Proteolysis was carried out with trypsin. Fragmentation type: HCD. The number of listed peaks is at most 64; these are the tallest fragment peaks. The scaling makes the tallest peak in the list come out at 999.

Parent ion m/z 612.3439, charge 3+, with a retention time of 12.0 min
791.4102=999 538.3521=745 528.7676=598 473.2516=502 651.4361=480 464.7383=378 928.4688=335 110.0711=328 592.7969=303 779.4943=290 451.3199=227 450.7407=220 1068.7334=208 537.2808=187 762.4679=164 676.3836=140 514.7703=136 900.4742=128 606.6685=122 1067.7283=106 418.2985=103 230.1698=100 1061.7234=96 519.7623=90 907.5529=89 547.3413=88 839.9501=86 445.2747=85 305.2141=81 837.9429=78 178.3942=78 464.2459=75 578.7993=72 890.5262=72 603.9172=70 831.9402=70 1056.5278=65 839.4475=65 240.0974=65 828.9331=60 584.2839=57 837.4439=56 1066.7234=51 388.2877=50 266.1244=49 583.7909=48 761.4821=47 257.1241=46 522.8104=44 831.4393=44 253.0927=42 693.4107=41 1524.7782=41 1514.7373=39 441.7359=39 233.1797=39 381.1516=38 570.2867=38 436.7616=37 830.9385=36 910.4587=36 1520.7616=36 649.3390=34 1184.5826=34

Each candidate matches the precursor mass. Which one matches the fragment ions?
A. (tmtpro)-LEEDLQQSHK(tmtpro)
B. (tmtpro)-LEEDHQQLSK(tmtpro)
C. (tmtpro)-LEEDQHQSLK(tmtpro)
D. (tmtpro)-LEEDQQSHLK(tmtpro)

Final answer: B, (tmtpro)-LEEDHQQLSK(tmtpro). The b and y ion matches total 6 for A, 17 for B, 12 for C and 6 for D.

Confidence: very strong, 99%
Matched peaks:
- y1+, 451.3199
- y2+, 538.3521
- y3+, 651.4361
- y4+, 779.4943
- y5+, 907.5529
- y6++, 522.8104
- b1+, 418.2985
- b2+, 547.3413
- b3+, 676.3836
- b4+, 791.4102
- b5+, 928.4688
- b5++, 464.7383
- b6+, 1056.5278
- b6++, 528.7676
- b7+, 1184.5826
- b7++, 592.7969
- b8++, 649.3390
- y4-H2O+, 761.4821
- y4-NH3+, 762.4679
- y5-NH3+, 890.5262
- y5-H2O++, 445.2747
- b5-H2O+, 910.4587
- b6-H2O++, 519.7623
- b7-H2O++, 583.7909
- b7-NH3++, 584.2839
- a5+, 900.4742
- prec-NH3+++, 606.6685
- int(DH), 253.0927
- int(QQ), 257.1241
- int(HQ), 266.1244
- int(DHQ), 381.1516
- H immonium, 110.0711
- tag ion, 305.2141